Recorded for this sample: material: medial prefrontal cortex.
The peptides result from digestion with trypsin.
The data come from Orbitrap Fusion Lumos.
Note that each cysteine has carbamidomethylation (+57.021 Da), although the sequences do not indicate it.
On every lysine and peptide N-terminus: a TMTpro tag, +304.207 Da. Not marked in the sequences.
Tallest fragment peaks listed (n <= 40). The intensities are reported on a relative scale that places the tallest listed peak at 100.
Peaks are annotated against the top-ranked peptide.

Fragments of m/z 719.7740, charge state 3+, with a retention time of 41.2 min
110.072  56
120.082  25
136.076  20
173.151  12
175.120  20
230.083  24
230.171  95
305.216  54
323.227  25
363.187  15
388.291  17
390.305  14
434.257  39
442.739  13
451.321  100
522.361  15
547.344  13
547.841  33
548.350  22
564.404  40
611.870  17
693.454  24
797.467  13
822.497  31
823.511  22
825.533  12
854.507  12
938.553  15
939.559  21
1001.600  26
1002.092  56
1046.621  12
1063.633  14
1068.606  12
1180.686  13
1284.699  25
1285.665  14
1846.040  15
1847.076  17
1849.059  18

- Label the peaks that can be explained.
  y1 = 451.321; y2 = 564.404; y3 = 693.454; y4 = 822.497; y6 = 1063.633; b1 = 434.257; b2 = 547.344; b4++ = 547.841; b5++ = 611.870; b8++ = 797.467; y6-NH3 = 1046.621; whole tag = 305.216

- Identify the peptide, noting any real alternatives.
  ELKDQIEELK
Assignment confidence: 99%

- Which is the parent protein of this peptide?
  Ecotropic viral integration site 5 like (Evi5l, H3BKQ3), residues 702 to 711.

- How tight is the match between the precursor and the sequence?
  The mass error is +5.9 ppm, as the calculated m/z is 719.7697.

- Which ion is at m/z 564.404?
  m/z 564.404 is due to y2, that is, the last 2 residues (LK), charge 1+.